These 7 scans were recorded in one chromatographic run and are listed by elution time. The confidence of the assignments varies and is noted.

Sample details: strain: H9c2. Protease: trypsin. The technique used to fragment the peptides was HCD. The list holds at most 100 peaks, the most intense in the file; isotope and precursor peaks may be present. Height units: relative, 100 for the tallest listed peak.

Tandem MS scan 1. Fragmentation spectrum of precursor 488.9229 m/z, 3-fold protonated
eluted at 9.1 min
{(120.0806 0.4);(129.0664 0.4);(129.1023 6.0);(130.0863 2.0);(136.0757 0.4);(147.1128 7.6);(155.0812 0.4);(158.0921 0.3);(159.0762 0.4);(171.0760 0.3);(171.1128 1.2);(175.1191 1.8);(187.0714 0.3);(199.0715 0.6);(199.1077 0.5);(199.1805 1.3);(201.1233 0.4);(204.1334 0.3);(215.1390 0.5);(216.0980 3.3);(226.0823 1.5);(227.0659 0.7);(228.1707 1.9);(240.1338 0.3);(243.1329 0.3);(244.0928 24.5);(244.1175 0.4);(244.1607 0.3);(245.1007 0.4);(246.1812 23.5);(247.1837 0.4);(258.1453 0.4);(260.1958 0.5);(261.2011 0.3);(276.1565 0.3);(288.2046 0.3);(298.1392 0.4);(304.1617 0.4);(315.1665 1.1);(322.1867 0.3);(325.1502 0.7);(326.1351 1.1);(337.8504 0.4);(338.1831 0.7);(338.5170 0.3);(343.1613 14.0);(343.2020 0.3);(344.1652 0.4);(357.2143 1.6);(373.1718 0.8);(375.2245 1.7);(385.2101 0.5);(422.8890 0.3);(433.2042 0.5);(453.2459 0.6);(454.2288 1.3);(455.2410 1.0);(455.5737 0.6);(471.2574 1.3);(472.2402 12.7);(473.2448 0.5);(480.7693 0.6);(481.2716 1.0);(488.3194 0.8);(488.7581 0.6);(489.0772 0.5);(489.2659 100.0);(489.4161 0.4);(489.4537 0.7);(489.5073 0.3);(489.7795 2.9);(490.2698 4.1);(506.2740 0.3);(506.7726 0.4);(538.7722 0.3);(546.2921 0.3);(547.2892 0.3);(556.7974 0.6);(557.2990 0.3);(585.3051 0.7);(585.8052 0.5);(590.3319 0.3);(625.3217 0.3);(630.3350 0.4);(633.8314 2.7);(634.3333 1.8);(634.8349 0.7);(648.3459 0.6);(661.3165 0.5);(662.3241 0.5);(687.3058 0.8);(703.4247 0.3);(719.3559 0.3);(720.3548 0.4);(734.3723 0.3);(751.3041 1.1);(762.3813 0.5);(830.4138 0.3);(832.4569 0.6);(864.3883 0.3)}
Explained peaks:
175.1191 → y1
322.1867 → y5 2+
556.7974 → y10 2+
585.3051 → y11 2+
633.8314 → y12 2+
422.8890 → y12 3+
455.2410 → y13 3+
199.1077 → b2
158.0921 → y1-NH3
625.3217 → y12-NH3 2+
171.1128 → a2
455.5737 → y13 3+ iso1
557.2990 → y10 2+ iso1
585.8052 → y11 2+ iso1
634.3333 → y12 2+ iso1
634.8349 → y12 2+ iso2
Peptide call: TPPGPGTVDSQRPR - 90%

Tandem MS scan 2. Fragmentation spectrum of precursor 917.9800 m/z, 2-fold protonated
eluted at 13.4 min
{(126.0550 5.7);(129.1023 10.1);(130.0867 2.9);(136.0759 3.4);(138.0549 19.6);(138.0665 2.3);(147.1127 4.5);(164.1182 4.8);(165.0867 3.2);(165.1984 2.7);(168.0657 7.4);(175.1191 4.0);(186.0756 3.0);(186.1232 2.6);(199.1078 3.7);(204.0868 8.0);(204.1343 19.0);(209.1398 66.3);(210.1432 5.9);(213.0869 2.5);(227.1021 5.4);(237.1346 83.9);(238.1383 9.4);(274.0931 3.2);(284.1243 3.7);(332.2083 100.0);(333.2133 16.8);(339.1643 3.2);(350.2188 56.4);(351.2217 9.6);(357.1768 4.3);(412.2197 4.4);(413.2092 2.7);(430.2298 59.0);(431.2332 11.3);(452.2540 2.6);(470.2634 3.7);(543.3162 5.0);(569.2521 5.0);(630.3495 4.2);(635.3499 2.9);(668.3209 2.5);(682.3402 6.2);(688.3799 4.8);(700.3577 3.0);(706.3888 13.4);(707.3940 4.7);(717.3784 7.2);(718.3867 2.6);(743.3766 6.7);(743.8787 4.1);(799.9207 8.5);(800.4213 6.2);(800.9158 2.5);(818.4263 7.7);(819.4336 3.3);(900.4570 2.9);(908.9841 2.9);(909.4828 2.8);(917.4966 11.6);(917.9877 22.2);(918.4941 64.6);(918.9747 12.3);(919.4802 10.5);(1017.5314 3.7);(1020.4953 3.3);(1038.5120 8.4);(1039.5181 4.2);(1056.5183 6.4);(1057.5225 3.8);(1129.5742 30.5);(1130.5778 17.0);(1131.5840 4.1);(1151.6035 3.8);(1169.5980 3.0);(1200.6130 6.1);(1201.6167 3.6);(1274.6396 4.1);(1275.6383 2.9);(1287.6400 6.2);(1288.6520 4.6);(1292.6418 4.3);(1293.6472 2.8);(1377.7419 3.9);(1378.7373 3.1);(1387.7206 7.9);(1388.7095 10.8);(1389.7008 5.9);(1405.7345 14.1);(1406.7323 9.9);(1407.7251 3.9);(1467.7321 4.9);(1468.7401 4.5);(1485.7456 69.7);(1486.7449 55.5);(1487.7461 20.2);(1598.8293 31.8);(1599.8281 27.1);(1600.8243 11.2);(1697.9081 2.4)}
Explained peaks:
147.1127 → y1
204.1343 → y2
430.2298 → y4
543.3162 → y5
630.3495 → y6
717.3784 → y7
818.4263 → y8
1129.5742 → y11
1200.6130 → y12
1287.6400 → y13
1485.7456 → y15
743.3766 → y15 2+
1598.8293 → y16
799.9207 → y16 2+
1697.9081 → y17
237.1346 → b2
350.2188 → b3
635.3499 → b6
706.3888 → b7
1017.5314 → b10
1292.6418 → b13
1405.7345 → b14
129.1023 → y1-H2O
130.0867 → y1-NH3
186.1232 → y2-H2O
412.2197 → y4-H2O
700.3577 → y7-NH3
1467.7321 → y15-H2O
332.2083 → b3-H2O
688.3799 → b7-H2O
900.4570 → b9-H2O
1274.6396 → b13-H2O
1387.7206 → b14-H2O
209.1398 → a2
1377.7419 → a14
908.9841 → p-H2O 2+
917.9877 → p 2+
199.1078 → int(PT)
213.0869 → int(PD)
227.1021 → int(PE)
284.1243 → int(APD)
357.1768 → int(PTSA)
210.1432 → a2 iso1
238.1383 → b2 iso1
333.2133 → b3-H2O iso1
351.2217 → b3 iso1
431.2332 → y4 iso1
707.3940 → b7 iso1
718.3867 → y7 iso1
743.8787 → y15 2+ iso1
800.4213 → y16 2+ iso1
800.9158 → y16 2+ iso2
819.4336 → y8 iso1
909.4828 → p-H2O 2+ iso1
1130.5778 → y11 iso1
1131.5840 → y11 iso2
1201.6167 → y12 iso1
1275.6383 → b13-H2O iso1
1288.6520 → y13 iso1
1293.6472 → b13 iso1
1378.7373 → a14 iso1
1406.7323 → b14 iso1
1407.7251 → b14 iso2
1468.7401 → y15-H2O iso1
1486.7449 → y15 iso1
1487.7461 → y15 iso2
1599.8281 → y16 iso1
1600.8243 → y16 iso2
Peptide call: HVLPTSAPDVTSSLPEGK - 99%

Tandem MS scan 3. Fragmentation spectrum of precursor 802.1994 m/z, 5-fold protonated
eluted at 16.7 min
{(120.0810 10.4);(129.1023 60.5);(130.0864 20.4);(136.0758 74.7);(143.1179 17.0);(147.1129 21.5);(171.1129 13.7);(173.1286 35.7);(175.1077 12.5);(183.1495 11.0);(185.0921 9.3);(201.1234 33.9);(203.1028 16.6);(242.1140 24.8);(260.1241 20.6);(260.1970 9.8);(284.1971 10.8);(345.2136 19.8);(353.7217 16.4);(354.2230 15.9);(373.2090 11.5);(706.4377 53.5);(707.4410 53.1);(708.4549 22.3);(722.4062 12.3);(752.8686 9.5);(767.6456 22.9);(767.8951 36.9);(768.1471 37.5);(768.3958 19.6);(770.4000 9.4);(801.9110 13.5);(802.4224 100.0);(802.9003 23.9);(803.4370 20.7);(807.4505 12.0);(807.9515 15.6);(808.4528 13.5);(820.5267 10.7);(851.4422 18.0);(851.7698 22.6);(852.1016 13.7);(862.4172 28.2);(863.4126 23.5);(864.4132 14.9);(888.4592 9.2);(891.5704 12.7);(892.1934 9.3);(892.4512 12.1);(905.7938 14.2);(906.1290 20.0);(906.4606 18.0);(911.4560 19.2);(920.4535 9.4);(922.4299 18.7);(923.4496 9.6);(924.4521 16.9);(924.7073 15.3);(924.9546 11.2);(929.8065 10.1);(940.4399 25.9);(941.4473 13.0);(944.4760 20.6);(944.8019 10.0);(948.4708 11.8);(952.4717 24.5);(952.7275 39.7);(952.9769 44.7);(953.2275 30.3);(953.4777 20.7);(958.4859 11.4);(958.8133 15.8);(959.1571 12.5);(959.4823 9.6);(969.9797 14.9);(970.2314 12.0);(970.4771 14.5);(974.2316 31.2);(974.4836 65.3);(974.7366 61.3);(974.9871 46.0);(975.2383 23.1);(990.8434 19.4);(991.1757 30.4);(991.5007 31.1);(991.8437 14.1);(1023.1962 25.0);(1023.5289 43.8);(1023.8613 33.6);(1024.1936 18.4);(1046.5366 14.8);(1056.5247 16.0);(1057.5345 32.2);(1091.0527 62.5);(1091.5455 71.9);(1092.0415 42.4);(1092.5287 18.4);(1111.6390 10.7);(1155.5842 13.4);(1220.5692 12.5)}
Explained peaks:
147.1129 → y1
260.1970 → y2
722.4062 → y13 2+
1091.0527 → y19 2+
770.4000 → y20 3+
851.4422 → y23 3+
905.7938 → y24 3+
958.4859 → y26 3+
990.8434 → y27 3+
1023.1962 → y28 3+
201.1234 → b2
940.4399 → b9
129.1023 → y1-H2O
130.0864 → y1-NH3
952.4717 → y17-NH3 2+
922.4299 → b9-H2O
173.1286 → a2
120.0810 → F immonium
136.0758 → Y immonium
851.7698 → y23 3+ iso1
852.1016 → y23 3+ iso2
906.1290 → y24 3+ iso1
906.4606 → y24 3+ iso2
941.4473 → b9 iso1
952.9769 → y17-NH3 2+ iso1
953.4777 → y17-NH3 2+ iso2
958.8133 → y26 3+ iso1
991.1757 → y27 3+ iso1
1023.5289 → y28 3+ iso1
1023.8613 → y28 3+ iso2
1024.1936 → y28 3+ iso3
1091.5455 → y19 2+ iso1
1092.0415 → y19 2+ iso2
Peptide call: LSLEGDHSTPPSAYGSVKPYTNFDAERDALNIETAIK - 90%

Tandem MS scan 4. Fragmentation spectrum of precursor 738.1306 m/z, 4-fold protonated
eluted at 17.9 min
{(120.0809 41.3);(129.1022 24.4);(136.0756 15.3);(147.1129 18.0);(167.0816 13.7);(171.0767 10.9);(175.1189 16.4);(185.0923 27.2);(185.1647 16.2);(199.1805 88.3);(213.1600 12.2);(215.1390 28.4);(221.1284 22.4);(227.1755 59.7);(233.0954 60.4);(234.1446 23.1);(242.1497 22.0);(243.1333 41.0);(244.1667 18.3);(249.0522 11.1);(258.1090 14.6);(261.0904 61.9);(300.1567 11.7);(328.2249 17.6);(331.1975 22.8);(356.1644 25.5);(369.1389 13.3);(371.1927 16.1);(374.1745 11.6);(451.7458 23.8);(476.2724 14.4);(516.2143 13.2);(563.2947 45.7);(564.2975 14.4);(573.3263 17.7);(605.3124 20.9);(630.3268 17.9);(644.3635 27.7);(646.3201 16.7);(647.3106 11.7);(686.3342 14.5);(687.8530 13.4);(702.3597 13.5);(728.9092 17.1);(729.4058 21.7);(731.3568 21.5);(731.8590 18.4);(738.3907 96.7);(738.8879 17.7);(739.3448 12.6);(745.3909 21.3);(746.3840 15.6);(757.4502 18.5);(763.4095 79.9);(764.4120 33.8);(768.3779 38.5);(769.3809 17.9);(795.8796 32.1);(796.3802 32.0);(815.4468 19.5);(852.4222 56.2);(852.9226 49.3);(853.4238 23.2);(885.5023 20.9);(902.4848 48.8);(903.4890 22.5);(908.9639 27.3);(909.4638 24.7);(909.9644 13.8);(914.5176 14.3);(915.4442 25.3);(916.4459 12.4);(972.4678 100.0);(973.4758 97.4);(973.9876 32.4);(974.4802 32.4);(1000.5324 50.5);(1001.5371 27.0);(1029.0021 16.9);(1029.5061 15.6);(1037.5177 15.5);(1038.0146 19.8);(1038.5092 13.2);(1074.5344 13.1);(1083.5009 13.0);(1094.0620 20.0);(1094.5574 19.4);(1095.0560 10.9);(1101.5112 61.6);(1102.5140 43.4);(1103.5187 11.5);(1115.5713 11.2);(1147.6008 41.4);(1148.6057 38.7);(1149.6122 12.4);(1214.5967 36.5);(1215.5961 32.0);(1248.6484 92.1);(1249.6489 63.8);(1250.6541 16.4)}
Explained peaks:
175.1189 → y1
563.2947 → y5
902.4848 → y8
451.7458 → y8 2+
1074.5344 → y10
630.3268 → y12 2+
731.3568 → y14 2+
795.8796 → y15 2+
852.4222 → y16 2+
908.9639 → y17 2+
1037.5177 → y19 2+
1094.0620 → y20 2+
1029.0021 → y19-NH3 2+
646.3201 → b6-H2O
647.3106 → b6-NH3
745.3909 → b7-H2O
1115.5713 → b10-H2O
371.1927 → int(LQE)
120.0809 → F immonium
564.2975 → y5 iso1
731.8590 → y14 2+ iso1
796.3802 → y15 2+ iso1
852.9226 → y16 2+ iso1
853.4238 → y16 2+ iso2
903.4890 → y8 iso1
909.4638 → y17 2+ iso1
909.9644 → y17 2+ iso2
1029.5061 → y19-NH3 2+ iso1
1038.0146 → y19 2+ iso1
1038.5092 → y19 2+ iso2
1094.5574 → y20 2+ iso1
1095.0560 → y20 2+ iso2
Peptide call: QSTSFLVLQEILESDGKGDPNKPSGFR - 99%
Probable second peptide in the scan: ILTFDQLALESPK, 2+, precursor 737.91. Ions: y1 147.1129, b2 227.1755, y2 244.1667, b3 328.2249, y3 331.1975, y5 573.3263, y6 644.3635, y7 757.4502, y8 885.5023, y9 1000.5324, y10 1147.6008, y11 1248.6484

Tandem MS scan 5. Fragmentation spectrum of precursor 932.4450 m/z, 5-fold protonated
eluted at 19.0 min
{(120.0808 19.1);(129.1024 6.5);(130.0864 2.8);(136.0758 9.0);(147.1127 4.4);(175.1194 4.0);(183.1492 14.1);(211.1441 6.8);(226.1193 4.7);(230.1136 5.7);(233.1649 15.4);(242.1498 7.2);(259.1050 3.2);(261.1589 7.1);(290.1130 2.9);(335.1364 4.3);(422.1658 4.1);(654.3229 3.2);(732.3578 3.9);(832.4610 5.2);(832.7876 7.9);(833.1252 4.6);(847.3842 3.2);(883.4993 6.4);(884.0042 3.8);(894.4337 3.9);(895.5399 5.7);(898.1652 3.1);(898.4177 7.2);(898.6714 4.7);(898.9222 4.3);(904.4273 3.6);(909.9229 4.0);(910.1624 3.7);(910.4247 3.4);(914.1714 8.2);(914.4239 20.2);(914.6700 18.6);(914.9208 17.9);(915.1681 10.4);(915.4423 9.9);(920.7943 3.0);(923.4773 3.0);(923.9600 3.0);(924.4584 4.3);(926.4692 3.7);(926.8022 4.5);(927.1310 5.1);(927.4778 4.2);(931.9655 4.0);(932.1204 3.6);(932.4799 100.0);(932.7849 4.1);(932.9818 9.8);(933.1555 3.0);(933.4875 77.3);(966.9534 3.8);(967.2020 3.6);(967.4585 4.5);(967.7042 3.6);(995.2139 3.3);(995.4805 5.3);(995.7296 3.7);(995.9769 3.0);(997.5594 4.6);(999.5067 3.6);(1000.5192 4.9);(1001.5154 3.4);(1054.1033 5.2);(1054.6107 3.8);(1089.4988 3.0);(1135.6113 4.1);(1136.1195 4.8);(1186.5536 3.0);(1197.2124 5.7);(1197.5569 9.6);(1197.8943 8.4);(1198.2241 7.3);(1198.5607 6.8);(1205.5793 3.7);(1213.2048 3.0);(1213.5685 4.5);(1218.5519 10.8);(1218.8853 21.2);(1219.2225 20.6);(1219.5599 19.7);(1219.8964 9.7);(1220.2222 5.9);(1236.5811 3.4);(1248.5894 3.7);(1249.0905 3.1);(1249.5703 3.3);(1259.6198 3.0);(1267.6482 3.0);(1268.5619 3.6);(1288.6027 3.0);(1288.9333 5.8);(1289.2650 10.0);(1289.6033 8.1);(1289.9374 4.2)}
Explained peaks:
147.1127 → y1
894.4337 → y15 2+
995.4805 → y17 2+
1218.5519 → y31 3+
1288.6027 → y33 3+
261.1589 → b2
129.1024 → y1-H2O
130.0864 → y1-NH3
233.1649 → a2
259.1050 → int(SNG)
335.1364 → int(NGY)
422.1658 → int(SNGY)
654.3229 → int(PGQQDK)
120.0808 → F immonium
136.0758 → Y immonium
995.9769 → y17 2+ iso1
1218.8853 → y31 3+ iso1
1219.2225 → y31 3+ iso2
1219.5599 → y31 3+ iso3
1288.9333 → y33 3+ iso1
1289.2650 → y33 3+ iso2
1289.6033 → y33 3+ iso3
Peptide call: FLSNGYIPIPGQQDKDNFQETM[Oxidation]EAMHIM[Oxidation]GFSHEEILSMLK - 45%; alternatively FLSNGYIPIPGQQDKDNFQETM[Oxidation]EAMHIMGFSHEEILSM[Oxidation]LK - 20%; alternatively FLSNGYIPIPGQQDKDNFQETM[Oxidation]EAM[Oxidation]HIMGFSHEEILSMLK - 10%; alternatively FLSNGYIPIPGQQDKDNFQETMEAM[Oxidation]HIM[Oxidation]GFSHEEILSMLK - 5%

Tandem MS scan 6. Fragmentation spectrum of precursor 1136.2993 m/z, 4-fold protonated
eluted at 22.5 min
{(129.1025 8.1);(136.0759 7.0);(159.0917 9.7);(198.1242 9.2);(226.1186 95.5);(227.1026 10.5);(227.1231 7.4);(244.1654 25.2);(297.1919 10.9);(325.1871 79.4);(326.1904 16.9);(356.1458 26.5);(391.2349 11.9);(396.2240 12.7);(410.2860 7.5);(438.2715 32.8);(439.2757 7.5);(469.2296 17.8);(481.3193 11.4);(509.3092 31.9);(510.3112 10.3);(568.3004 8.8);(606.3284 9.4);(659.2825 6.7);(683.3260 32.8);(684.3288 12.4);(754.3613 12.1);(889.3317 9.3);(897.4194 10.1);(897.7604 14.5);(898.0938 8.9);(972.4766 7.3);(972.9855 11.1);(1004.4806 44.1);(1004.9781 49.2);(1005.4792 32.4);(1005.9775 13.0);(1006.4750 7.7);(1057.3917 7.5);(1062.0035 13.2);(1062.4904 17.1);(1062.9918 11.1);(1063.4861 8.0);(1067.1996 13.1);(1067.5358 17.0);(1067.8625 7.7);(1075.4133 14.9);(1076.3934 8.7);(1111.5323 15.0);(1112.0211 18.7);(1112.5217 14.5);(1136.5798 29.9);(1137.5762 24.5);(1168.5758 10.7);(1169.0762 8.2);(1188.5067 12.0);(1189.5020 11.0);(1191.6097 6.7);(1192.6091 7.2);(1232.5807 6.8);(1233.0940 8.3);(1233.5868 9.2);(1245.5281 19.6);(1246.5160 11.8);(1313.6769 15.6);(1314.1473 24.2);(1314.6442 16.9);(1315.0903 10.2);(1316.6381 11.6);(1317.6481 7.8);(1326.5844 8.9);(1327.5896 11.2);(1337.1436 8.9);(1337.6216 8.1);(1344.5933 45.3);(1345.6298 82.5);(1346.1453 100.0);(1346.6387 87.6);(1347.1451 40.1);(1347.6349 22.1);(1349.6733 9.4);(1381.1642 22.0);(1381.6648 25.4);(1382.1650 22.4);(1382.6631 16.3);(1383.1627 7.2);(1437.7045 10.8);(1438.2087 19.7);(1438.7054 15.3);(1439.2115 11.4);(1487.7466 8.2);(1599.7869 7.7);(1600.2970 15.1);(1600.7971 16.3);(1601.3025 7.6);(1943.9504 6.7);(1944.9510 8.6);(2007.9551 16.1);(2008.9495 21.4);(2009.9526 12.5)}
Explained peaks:
244.1654 → y2
391.2349 → y3
606.3284 → y5
1316.6381 → y11
2007.9551 → y17
1004.4806 → y17 2+
1062.0035 → y18 2+
1111.5323 → y19 2+
1232.5807 → y21 2+
1345.6298 → y23 2+
897.4194 → y23 3+
1381.1642 → y24 2+
1437.7045 → y25 2+
1599.7869 → y28 2+
659.2825 → b6
889.3317 → b8
1075.4133 → b9
1188.5067 → b10
1245.5281 → b11
1344.5933 → b12
129.1025 → y1-H2O
1943.9504 → y17-CH4SO
972.4766 → y17-CH4SO 2+
1057.3917 → b9-H2O
1326.5844 → b12-H2O
1327.5896 → b12-NH3
198.1242 → int(PQ-CO)
226.1186 → int(PQ)
227.1026 → int(PE)
325.1871 → int(VPQ)
356.1458 → int(PEE)
438.2715 → int(PQVI)
469.2296 → int(PEEI)
509.3092 → int(PQVIA)
568.3004 → int(PEEIV)
683.3260 → int(PEEIVD)
136.0759 → Y immonium
159.0917 → W immonium
227.1231 → int(PQ) iso1
326.1904 → int(VPQ) iso1
439.2757 → int(PQVI) iso1
510.3112 → int(PQVIA) iso1
684.3288 → int(PEEIVD) iso1
897.7604 → y23 3+ iso1
898.0938 → y23 3+ iso2
972.9855 → y17-CH4SO 2+ iso1
1004.9781 → y17 2+ iso1
1005.4792 → y17 2+ iso2
1005.9775 → y17 2+ iso3
1189.5020 → b10 iso1
1317.6481 → y11 iso1
1381.6648 → y24 2+ iso1
1382.1650 → y24 2+ iso2
1382.6631 → y24 2+ iso3
1438.2087 → y25 2+ iso1
1438.7054 → y25 2+ iso2
1439.2115 → y25 2+ iso3
1600.2970 → y28 2+ iso1
1600.7971 → y28 2+ iso2
1601.3025 → y28 2+ iso3
1944.9510 → y17-CH4SO iso1
2008.9495 → y17 iso1
2009.9526 → y17 iso2
Peptide call: EAMQQADDWLGVPQVIAPEEIVDPNVDEHSVM[Oxidation]TYLSQFPK - 99%

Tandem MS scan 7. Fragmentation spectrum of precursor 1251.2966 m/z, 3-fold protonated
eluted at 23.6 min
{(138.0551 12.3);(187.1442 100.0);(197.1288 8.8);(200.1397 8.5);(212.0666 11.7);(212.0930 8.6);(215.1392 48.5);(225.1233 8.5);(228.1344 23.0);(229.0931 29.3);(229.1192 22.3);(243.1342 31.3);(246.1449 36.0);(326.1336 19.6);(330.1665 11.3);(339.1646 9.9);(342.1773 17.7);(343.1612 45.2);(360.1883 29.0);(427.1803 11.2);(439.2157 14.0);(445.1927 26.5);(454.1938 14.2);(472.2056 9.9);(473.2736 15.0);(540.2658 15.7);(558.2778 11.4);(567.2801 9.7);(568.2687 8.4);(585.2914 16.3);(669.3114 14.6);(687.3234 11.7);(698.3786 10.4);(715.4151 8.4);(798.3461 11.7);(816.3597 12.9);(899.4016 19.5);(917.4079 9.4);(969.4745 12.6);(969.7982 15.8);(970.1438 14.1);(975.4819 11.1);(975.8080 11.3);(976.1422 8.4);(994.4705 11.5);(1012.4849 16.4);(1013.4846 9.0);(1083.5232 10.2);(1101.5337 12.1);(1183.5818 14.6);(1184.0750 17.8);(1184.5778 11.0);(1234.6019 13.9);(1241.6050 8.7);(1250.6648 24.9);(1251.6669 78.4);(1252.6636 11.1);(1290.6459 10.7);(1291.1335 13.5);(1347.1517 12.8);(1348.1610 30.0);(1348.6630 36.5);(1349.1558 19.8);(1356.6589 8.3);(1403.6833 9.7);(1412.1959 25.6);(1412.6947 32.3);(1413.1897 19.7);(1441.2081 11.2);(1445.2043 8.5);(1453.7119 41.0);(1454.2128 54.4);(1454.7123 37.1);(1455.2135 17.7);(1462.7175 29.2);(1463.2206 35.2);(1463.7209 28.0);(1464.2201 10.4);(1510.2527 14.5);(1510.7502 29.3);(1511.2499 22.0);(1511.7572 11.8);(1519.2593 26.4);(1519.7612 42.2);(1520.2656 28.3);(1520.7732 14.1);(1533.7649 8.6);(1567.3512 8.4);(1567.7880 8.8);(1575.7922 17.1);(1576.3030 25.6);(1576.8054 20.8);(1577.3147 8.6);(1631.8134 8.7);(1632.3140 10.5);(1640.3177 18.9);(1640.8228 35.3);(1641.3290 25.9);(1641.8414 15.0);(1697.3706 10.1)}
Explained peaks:
246.1449 → y2
360.1883 → y3
473.2736 → y4
215.1392 → b2
330.1665 → b3
445.1927 → b4
558.2778 → b5
687.3234 → b6
816.3597 → b7
917.4079 → b8
1101.5337 → b10
994.4705 → b18 2+
1183.5818 → b21 2+
1290.6459 → b23 2+
1348.1610 → b24 2+
1412.1959 → b25 2+
1462.7175 → b26 2+
1519.2593 → b27 2+
1575.7922 → b28 2+
1640.3177 → b29 2+
228.1344 → y2-H2O
229.1192 → y2-NH3
342.1773 → y3-H2O
343.1612 → y3-NH3
585.2914 → y5-NH3
698.3786 → y6-NH3
197.1288 → b2-H2O
427.1803 → b4-H2O
540.2658 → b5-H2O
669.3114 → b6-H2O
798.3461 → b7-H2O
899.4016 → b8-H2O
1012.4849 → b9-H2O
1083.5232 → b10-H2O
1241.6050 → b12-H2O
1453.7119 → b26-H2O 2+
1510.2527 → b27-H2O 2+
187.1442 → a2
200.1397 → int(AK)
225.1233 → int(LE-H2O)
229.0931 → int(NN)
243.1342 → int(LE)
472.2056 → int(EENV)
1013.4846 → b9-H2O iso1
1184.0750 → b21 2+ iso1
1184.5778 → b21 2+ iso2
1348.6630 → b24 2+ iso1
1349.1558 → b24 2+ iso2
1412.6947 → b25 2+ iso1
1413.1897 → b25 2+ iso2
1454.2128 → b26-H2O 2+ iso1
1454.7123 → b26-H2O 2+ iso2
1455.2135 → b26-H2O 2+ iso3
1463.2206 → b26 2+ iso1
1463.7209 → b26 2+ iso2
1464.2201 → b26 2+ iso3
1510.7502 → b27-H2O 2+ iso1
1511.2499 → b27-H2O 2+ iso2
1511.7572 → b27-H2O 2+ iso3
1519.7612 → b27 2+ iso1
1520.2656 → b27 2+ iso2
1520.7732 → b27 2+ iso3
1576.3030 → b28 2+ iso1
1576.8054 → b28 2+ iso2
1577.3147 → b28 2+ iso3
1640.8228 → b29 2+ iso1
1641.3290 → b29 2+ iso2
1641.8414 → b29 2+ iso3
Peptide call: TIDDLEETLASAKEENVEIHQTLDQTLLELNNL - 99%